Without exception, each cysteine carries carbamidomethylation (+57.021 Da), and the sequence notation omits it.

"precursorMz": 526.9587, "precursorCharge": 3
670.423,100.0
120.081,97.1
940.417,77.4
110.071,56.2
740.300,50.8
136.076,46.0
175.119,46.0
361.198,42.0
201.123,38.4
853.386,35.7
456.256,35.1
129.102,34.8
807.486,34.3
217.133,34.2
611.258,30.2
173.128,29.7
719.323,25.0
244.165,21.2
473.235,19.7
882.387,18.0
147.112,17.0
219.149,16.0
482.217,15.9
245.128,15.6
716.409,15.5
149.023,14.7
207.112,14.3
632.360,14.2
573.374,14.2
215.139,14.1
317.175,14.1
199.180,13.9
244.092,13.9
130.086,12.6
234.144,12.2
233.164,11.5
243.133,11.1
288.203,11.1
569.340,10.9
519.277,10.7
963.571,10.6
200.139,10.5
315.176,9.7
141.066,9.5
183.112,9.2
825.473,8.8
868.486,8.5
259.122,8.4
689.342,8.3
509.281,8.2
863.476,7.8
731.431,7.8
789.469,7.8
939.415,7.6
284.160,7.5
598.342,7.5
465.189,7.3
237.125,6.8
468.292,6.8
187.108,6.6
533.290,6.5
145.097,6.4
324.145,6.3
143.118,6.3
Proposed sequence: PFLEEGVHPSVIVR, fairly confident, 85% or something else, doubtful, 15%
Elemental formula: C73H115N19O20
Monoisotopic mass: 1577.8566 Da
Precursor error: -1.5 ppm
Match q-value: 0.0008
Source protein: T-complex protein 1 subunit eta (A0A3Q0KPW4)
Location: 111-124
Protein's organism: Schistosoma mansoni
Measured neutral mass: 1577.854 Da
Marked peaks: y6 670.423 | immonium F 120.081 | immonium H 110.071 | y1 175.119 | y7 807.486 | a2 217.133 | b2 245.128 | y5 573.374 | y9 963.571 | y7-H2O 789.469 | int. PSV 284.160

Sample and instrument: The material is from Schistosoma mansoni. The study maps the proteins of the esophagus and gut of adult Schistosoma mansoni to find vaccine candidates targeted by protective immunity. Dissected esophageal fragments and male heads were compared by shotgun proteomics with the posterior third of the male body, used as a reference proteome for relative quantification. Experimental condition: material: male posterior third (back end); time: adult, 45 days after mouse infection; sex: male. Enzyme used for proteolysis: trypsin.